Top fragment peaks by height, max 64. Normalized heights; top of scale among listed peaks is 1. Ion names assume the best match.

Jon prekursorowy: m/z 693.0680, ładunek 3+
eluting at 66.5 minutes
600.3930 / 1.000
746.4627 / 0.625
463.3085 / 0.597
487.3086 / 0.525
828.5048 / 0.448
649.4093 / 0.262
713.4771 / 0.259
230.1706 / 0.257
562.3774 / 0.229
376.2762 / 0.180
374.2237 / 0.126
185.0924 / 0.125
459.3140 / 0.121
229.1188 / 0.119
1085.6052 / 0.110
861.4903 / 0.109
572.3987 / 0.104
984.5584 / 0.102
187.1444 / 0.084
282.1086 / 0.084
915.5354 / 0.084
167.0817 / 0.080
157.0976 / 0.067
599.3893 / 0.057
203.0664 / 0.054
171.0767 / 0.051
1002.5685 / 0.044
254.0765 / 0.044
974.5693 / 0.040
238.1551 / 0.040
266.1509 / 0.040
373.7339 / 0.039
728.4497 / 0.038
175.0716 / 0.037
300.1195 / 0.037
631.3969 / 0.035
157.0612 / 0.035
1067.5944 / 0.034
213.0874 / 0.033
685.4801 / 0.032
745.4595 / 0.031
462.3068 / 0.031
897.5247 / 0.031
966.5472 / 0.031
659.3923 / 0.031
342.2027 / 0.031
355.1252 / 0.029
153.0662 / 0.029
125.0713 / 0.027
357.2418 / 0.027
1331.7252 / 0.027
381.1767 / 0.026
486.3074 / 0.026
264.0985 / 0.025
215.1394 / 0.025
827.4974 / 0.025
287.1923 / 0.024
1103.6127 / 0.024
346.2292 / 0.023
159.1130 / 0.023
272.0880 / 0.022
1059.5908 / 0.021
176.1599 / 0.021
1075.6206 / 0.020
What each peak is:
376.2762 y1
463.3085 y2
562.3774 y3
649.4093 y4
746.4627 y5
373.7339 y5^2+
861.4903 y6
974.5693 y7
1075.6206 y8
287.1923 b1
374.2237 b2
487.3086 b3
600.3930 b4
713.4771 b5
828.5048 b6
915.5354 b7
1002.5685 b8
1103.6127 b9
1331.7252 b11
631.3969 y4-H2O
728.4497 y5-H2O
897.5247 b7-H2O
984.5584 b8-H2O
1085.6052 b9-H2O
346.2292 a2
459.3140 a3
572.3987 a4
685.4801 a5
157.0612 int. SS-H2O
157.0976 int. PS-CO
167.0817 int. PS-H2O
175.0716 int. SS
185.0924 int. PS
187.1444 int. TI-CO
203.0664 int. DS
213.0874 int. DP
215.1394 int. TI
229.1188 int. ID
282.1086 int. DPS-H2O
300.1195 int. DPS
342.2027 int. LID
230.1706 tag ion
Possible identities:
  (tmt)-GSLLIDSSTIDPSVSK(tmt) | very strong, 99%
Modifications: a TMT 6/10/11-plex tag on the N-terminus and a TMT 6/10/11-plex tag on K16 | Error: +4.9 ppm | Matched intensity: 90% | Cleavages seen: 15 of 15 | Species: Mus musculus | Order taken from the database: none

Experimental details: The biological material was derived from Mus musculus. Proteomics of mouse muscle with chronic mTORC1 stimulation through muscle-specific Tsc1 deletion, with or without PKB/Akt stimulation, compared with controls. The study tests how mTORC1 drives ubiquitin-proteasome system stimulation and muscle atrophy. The sample: material: skeletal muscle. Peptides were generated by digestion with trypsin. The measurements were made on Q Exactive HF.